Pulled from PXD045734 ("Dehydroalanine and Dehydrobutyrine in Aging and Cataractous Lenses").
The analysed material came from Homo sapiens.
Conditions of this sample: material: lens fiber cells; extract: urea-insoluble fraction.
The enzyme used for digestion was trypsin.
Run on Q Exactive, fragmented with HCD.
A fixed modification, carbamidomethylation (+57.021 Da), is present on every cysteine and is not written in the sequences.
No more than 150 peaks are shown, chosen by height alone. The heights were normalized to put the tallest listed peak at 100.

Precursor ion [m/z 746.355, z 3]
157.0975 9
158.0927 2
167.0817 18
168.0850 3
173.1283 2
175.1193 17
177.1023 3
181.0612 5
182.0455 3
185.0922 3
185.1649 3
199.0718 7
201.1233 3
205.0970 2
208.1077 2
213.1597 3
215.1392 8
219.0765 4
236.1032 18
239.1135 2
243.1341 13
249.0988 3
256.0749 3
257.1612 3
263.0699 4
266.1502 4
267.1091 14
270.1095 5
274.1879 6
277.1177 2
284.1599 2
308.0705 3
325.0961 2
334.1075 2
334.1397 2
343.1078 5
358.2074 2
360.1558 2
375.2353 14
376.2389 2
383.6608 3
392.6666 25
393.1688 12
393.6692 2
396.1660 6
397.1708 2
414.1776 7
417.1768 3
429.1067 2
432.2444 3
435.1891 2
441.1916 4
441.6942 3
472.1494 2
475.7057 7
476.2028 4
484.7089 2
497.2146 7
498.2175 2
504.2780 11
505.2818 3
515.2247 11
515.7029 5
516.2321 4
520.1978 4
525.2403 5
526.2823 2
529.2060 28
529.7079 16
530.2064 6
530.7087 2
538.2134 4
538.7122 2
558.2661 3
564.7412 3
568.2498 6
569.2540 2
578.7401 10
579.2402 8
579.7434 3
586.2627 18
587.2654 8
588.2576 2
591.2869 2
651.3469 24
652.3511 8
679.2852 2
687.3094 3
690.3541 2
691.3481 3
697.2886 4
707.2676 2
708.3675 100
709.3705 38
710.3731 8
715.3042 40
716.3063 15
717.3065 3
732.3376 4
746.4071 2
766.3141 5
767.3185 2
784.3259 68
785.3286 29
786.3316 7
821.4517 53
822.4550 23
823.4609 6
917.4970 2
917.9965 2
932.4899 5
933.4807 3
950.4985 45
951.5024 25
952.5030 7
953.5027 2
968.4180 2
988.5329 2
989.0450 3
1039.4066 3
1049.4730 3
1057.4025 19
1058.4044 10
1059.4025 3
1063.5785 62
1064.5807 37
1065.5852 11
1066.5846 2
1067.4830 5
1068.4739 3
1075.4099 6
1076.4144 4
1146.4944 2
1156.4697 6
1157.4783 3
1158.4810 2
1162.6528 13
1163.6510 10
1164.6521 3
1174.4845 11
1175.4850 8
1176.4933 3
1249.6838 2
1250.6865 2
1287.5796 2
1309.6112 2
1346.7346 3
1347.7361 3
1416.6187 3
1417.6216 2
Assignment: HEFTAECP[Oxidation]SVLELGFETVR
Match confidence: 75%
Neutral mass: 2236.043 Da
Fragment annotation:
y1-NH3: 158.0927
internal-TV-CO: 173.1283
y1: 175.1193
internal-GF-CO: 177.1023
internal-VL-CO: 185.1649
internal-TV: 201.1233
internal-GF: 205.0970
internal-VL: 213.1597
internal-LE-CO: 215.1392
a2: 239.1135
internal-LE: 243.1341
b2-H2O: 249.0988
y2-NH3: 257.1612
b2: 267.1091
y2: 274.1879
internal-EF: 277.1177
internal-GFE: 334.1397
y3-NH3: 358.2074
y3: 375.2353
y3 iso1: 376.2389
b3-H2O: 396.1660
b3-H2O iso1: 397.1708
b3: 414.1776
internal-GFET: 435.1891
b4-H2O: 497.2146
b4-H2O iso1: 498.2175
y4: 504.2780
y4 iso1: 505.2818
b4: 515.2247
b4 iso1: 516.2321
b9-H2O 2+: 529.2060
b9-H2O 2+ iso1: 529.7079
b9-H2O 2+ iso2: 530.2064
b9-H2O 2+ iso3: 530.7087
b9 2+: 538.2134
b9 2+ iso1: 538.7122
a5: 558.2661
b5-H2O: 568.2498
b5-H2O iso1: 569.2540
b10-H2O 2+: 578.7401
b10-H2O 2+ iso1: 579.2402
b10-H2O 2+ iso2: 579.7434
b5: 586.2627
b5 iso1: 587.2654
y5: 651.3469
y5 iso1: 652.3511
a6: 687.3094
y6-H2O: 690.3541
y6-NH3: 691.3481
b6-H2O: 697.2886
y6: 708.3675
y6 iso1: 709.3705
y6 iso2: 710.3731
b6: 715.3042
b6 iso1: 716.3063
b6 iso2: 717.3065
y7: 821.4517
y7 iso1: 822.4550
y7 iso2: 823.4609
y8-H2O: 932.4899
y8: 950.4985
y8 iso1: 951.5024
y8 iso2: 952.5030
y8 iso3: 953.5027
b9-H2O: 1057.4025
b9-H2O iso1: 1058.4044
b9-H2O iso2: 1059.4025
y9: 1063.5785
y9 iso1: 1064.5807
y9 iso2: 1065.5852
y9 iso3: 1066.5846
b9: 1075.4099
b9 iso1: 1076.4144
a10: 1146.4944
b10-H2O: 1156.4697
b10-H2O iso1: 1157.4783
b10-H2O iso2: 1158.4810
y10: 1162.6528
y10 iso1: 1163.6510
y10 iso2: 1164.6521
b10: 1174.4845
b10 iso1: 1175.4850
b10 iso2: 1176.4933
y11: 1249.6838
y11 iso1: 1250.6865
b11: 1287.5796
b12: 1416.6187
b12 iso1: 1417.6216